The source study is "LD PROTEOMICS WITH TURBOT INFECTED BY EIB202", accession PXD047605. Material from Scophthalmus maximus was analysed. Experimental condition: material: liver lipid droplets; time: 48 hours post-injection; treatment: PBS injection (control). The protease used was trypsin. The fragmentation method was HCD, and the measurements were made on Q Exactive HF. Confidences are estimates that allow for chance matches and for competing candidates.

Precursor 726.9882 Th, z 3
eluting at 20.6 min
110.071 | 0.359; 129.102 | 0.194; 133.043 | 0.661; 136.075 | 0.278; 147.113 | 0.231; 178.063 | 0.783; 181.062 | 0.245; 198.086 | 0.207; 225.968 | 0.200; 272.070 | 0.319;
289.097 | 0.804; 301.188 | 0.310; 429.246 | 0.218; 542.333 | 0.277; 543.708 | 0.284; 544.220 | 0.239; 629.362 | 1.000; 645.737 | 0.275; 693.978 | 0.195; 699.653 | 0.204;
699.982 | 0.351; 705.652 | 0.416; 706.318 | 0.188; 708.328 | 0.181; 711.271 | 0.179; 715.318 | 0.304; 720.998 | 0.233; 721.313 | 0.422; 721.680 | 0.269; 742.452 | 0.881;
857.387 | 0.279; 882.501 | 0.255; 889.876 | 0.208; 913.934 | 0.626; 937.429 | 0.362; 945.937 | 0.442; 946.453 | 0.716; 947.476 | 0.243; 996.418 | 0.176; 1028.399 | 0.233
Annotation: y1 +K 147.113; y3 +GP 301.188; y4 +Q 429.246; y5 +I 542.333; y6 +S 629.362; y7 +I 742.452; y17^2 945.937; b2 +C[+57.0215]Q 289.097; b9^2 543.708; b11^2 +M[+15.9949]G 645.737; y1-H2O 129.102; y9-CH4SO 882.501; y17-CH4SO^2 913.934; y17-NH3^2 937.429; b2-NH3 272.070; a1 133.043; prec-CH4SO^3 705.652; prec-H2O^3 720.998; prec-NH3^3 721.313; immonium H 110.071
Top hit: C[+57.0215]QLTDHSEDM[+15.9949]GM[+15.9949]ISIQGPK [0.99]
Modifications: carbamidomethylation on C1, oxidation on M10 and oxidation on M12 | Formula: C87H143N25O34S3 | Monoisotopic mass: 2177.9391 Da | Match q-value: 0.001 | Residues the ladder does not order: C1-Q2, L3-D9, M10-G11, G17-P18